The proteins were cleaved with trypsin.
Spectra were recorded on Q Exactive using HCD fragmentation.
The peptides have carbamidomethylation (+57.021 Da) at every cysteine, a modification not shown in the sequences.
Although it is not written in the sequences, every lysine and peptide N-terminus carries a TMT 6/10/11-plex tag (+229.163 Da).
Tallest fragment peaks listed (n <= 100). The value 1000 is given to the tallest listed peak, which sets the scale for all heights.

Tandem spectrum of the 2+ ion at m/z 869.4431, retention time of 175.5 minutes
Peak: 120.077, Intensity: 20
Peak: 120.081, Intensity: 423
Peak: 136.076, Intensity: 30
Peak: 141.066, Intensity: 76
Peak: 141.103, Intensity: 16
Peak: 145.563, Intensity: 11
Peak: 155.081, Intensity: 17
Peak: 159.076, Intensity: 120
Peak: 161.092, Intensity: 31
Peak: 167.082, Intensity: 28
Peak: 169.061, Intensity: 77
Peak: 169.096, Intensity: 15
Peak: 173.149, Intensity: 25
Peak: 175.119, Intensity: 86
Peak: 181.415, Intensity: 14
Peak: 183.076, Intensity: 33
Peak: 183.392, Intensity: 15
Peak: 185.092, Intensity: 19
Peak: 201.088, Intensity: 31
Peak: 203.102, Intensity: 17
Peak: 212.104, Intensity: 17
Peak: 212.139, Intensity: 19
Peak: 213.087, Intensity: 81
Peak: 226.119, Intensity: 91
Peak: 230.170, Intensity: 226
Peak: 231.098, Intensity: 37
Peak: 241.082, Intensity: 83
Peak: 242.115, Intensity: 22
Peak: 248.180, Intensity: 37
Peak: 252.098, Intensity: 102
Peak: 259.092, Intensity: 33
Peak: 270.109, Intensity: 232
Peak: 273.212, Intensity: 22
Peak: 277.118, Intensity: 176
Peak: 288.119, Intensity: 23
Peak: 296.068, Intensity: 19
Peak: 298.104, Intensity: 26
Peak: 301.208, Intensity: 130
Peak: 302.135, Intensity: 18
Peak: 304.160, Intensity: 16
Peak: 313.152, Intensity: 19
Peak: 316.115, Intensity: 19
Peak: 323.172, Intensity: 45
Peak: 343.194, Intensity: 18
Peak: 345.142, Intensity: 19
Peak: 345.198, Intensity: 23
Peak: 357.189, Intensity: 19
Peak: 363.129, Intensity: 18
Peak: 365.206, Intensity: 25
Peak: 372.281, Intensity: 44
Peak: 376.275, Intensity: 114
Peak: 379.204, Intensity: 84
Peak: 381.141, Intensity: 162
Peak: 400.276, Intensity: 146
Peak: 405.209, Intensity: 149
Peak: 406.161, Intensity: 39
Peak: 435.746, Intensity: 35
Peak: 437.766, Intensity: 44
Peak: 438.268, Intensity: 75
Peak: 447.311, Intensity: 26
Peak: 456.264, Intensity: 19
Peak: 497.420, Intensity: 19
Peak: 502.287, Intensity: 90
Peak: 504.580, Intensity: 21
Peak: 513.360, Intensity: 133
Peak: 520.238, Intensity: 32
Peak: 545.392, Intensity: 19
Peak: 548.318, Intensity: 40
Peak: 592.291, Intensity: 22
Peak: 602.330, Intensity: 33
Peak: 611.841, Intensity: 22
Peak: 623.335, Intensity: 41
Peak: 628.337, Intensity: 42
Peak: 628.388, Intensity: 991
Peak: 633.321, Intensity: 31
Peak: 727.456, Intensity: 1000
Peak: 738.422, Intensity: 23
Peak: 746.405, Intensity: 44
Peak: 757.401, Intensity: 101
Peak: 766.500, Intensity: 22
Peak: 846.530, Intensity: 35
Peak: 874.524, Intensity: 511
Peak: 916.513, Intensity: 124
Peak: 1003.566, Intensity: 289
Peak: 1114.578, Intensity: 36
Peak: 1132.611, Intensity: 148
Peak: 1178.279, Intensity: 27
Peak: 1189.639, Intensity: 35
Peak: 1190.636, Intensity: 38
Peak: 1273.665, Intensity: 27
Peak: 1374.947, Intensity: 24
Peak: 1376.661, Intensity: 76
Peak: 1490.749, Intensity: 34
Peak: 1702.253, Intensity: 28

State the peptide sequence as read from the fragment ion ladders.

The 2+ precursor at m/z 869.4431 corresponds to a neutral mass of 1736.872 Da.

b ions in order from the N-terminus, measured from a proton (1.007):
b1 301.208: +300.201 = A with the terminal +229.16
b2 400.276: +99.068 = V
b3 513.360: +113.084 = L/I
b4 628.388: +115.028 = D
b5 727.456: +99.068 = V
b6 874.524: +147.068 = F
b7 1003.566: +129.042 = E
b8 1132.611: +129.045 = E
b9 1189.639: +57.028 = G
b? 1490.749: +301.110 = a gap that may be D + W (this step gives no order)
Interval from the last b ion to the full peptide (MH+ less H2O): 229.12 = a gap that may be Q + T (this step gives no order)

So far the sequence reads AVLDVFEEG[301.110 Da][229.12 Da], with masses in place of the unread parts. Each L may be isoleucine.

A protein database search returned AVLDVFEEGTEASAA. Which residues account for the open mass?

301.110: TEA, 301.127 by calculation
229.12: SAA, 229.106 by calculation
Its calculated mass is 1736.867 Da, and the precursor gives 1736.872.

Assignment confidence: 99%
Peak assignments: 161.092 = y2, 301.208 = b1, 400.276 = b2, 513.360 = b3, 628.388 = b4, 727.456 = b5, 874.524 = b6, 1003.566 = b7, 1132.611 = b8, 1189.639 = b9, 1490.749 = b12, 273.212 = a1, 372.281 = a2, 846.530 = a6, 141.066 = int GT-H2O, 159.076 = int GT, 183.076 = int EA-H2O, 201.088 = int EA, 203.102 = int TE-CO, 213.087 = int TE-H2O, 231.098 = int TE, 241.082 = int EE-H2O, 259.092 = int EE, 270.109 = int EGT-H2O, 277.118 = int FE, 288.119 = int EGT, 298.104 = int EEG-H2O, 302.135 = int TEA, 316.115 = int EEG, 406.161 = int FEE, 120.081 = immonium F, 230.170 = whole tag, 1190.636 = b9 iso1